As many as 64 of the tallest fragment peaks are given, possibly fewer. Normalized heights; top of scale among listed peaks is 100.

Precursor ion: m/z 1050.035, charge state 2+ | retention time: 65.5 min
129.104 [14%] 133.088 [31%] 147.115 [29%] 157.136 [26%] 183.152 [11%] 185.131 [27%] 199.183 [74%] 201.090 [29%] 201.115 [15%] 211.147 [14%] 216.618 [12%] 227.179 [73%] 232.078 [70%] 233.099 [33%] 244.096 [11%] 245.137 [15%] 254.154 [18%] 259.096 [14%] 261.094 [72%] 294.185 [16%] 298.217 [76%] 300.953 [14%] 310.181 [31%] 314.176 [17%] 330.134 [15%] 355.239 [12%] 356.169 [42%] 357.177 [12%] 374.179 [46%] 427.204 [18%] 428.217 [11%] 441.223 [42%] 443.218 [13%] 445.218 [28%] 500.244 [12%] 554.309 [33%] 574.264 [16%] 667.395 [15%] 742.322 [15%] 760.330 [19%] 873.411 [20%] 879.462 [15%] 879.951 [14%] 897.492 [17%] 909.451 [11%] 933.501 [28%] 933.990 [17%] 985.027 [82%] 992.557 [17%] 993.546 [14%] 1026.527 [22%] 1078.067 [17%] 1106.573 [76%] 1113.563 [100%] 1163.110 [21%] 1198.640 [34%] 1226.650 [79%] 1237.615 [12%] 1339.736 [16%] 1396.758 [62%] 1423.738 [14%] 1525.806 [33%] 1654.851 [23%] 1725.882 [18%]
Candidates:
1) EMLAEEGLLSETELLMYK, probability 0.99
PTMs: none
Molecular formula: C92H151N19O32S2
Theoretical neutral mass: 2098.0214 Da
From protein: Mini-ribonuclease 3 (mrnC, A0A2R7ZQV2)
Protein's organism: Carnobacterium divergens
Explained peaks: 129.104 -> y1-18, 147.115 -> y1, 157.136 -> internal LA-28, 185.131 -> internal LA, 199.183 -> internal LL-28, 201.090 -> internal AE, 227.179 -> internal LL, 233.099 -> a2, 245.137 -> internal ML, 259.096 -> internal EE, 261.094 -> b2, 310.181 -> y2, 314.176 -> internal LAE, 330.134 -> internal AEE, 356.169 -> b3-18, 374.179 -> b3, 427.204 -> b4-18, 441.223 -> y3, 443.218 -> internal LAEE, 445.218 -> b4, 554.309 -> y4, 574.264 -> b5, 667.395 -> y5, 742.322 -> b7-18, 760.330 -> b7, 873.411 -> b8, 897.492 -> y7, 1026.527 -> y8, 1113.563 -> y9, 1226.650 -> y10, 1339.736 -> y11, 1396.758 -> y12, 1525.806 -> y13, 1654.851 -> y14, 1725.882 -> y15

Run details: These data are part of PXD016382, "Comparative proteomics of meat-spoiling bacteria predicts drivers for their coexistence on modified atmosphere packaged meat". Recorded for this sample: material: bacterial cells; medium: meat simulation medium; time: exponential growth phase. Enzyme: trypsin. Run on Q Exactive HF-X, fragmented with HCD.